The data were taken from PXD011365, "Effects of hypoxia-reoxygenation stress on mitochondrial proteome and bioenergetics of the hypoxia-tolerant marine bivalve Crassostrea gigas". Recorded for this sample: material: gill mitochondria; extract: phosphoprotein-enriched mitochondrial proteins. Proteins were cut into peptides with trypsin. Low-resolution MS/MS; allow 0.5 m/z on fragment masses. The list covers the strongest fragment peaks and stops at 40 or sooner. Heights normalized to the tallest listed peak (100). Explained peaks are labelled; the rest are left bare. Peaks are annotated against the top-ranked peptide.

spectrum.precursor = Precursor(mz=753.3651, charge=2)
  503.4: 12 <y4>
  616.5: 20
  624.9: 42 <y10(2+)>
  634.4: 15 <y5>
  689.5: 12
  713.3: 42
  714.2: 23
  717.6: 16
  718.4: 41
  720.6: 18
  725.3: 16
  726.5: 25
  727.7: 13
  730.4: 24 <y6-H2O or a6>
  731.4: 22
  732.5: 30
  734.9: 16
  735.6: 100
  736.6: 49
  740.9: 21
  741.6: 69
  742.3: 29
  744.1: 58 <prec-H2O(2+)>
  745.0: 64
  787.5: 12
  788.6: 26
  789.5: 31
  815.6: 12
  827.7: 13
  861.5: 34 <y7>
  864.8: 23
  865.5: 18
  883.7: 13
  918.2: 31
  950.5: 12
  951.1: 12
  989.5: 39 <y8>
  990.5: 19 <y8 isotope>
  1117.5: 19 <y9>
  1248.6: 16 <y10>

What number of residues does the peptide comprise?
Length: 12 residues.

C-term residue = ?
Lysine (K)

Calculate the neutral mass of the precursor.
Taking the proton mass 1.00728 off the m/z and then multiplying by 2 gives 1504.716 Da.

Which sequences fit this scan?
WAMQQLNMENLK
Estimated probability: 0.99

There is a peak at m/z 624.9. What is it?
mz=624.9; ion=y10(2+); description=the last 10 residues (MQQLNMENLK), charge 2+

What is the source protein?
Glutamate receptor, ionotropic kainate 2 (CGI_10006845, K1PEX2), residues 59 to 70 (shared; other genes: 1).

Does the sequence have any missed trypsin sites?
Zero.

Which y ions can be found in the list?
y4, y5, y7, y8, y9 and y10.